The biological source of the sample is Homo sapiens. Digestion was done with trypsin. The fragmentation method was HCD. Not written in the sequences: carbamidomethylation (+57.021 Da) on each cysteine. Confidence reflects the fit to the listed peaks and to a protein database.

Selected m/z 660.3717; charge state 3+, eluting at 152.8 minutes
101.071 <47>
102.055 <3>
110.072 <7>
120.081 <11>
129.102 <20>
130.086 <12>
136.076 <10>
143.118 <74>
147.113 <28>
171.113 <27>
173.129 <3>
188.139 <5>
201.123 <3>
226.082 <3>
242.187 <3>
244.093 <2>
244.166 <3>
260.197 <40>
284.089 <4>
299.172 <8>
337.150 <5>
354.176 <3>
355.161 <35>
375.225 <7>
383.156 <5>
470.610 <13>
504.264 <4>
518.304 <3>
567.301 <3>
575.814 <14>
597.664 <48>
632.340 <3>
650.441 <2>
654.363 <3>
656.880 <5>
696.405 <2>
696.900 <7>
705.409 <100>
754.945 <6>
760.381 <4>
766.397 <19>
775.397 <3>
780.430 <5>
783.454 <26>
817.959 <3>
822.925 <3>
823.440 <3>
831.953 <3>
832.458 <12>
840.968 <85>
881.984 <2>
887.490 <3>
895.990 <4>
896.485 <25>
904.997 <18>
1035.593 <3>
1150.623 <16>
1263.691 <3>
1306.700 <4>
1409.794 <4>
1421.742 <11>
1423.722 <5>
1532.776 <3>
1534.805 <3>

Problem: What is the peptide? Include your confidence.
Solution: GLQN[Deamidated]GVPGLRLIQQEDIK - 0.99

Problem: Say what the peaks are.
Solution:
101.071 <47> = imm(Q)
102.055 <3> = imm(E)
110.072 <7> = none
120.081 <11> = none
129.102 <20> = y1-H2O
130.086 <12> = y1-NH3
136.076 <10> = none
143.118 <74> = a2
147.113 <28> = y1
171.113 <27> = b2
173.129 <3> = none
188.139 <5> = none
201.123 <3> = none
226.082 <3> = none
242.187 <3> = y2-H2O
244.093 <2> = internal QN[Deamidated]
244.166 <3> = none
260.197 <40> = y2
284.089 <4> = none
299.172 <8> = b3
337.150 <5> = none
354.176 <3> = none
355.161 <35> = none
375.225 <7> = y3
383.156 <5> = none
470.610 <13> = none
504.264 <4> = y4
518.304 <3> = none
567.301 <3> = none
575.814 <14> = none
597.664 <48> = none
632.340 <3> = none
650.441 <2> = none
654.363 <3> = precursor-H2O 3+
656.880 <5> = y11 2+
696.405 <2> = y12-H2O 2+
696.900 <7> = y12-NH3 2+
705.409 <100> = y12 2+
754.945 <6> = y13 2+
760.381 <4> = y6
766.397 <19> = none
775.397 <3> = none
780.430 <5> = none
783.454 <26> = y14 2+
817.959 <3> = none
822.925 <3> = none
823.440 <3> = none
831.953 <3> = none
832.458 <12> = y15-NH3 2+
840.968 <85> = y15 2+
881.984 <2> = none
887.490 <3> = none
895.990 <4> = y16-H2O 2+
896.485 <25> = y16-NH3 2+
904.997 <18> = y16 2+
1035.593 <3> = none
1150.623 <16> = none
1263.691 <3> = none
1306.700 <4> = none
1409.794 <4> = none
1421.742 <11> = none
1423.722 <5> = none
1532.776 <3> = none
1534.805 <3> = none

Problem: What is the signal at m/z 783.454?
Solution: The peak at m/z 783.454 belongs to y14 2+, i.e. the last 14 residues (GVPGLRLIQQEDIK), charge 2+.

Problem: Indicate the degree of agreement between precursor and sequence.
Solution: The calculated m/z is 660.3689, so the error is +4.3 ppm.

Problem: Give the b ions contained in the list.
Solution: b2 and b3.

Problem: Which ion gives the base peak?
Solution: Ion y12 2+ is the peak at m/z 705.409: the last 12 residues (PGLRLIQQEDIK), charge 2+.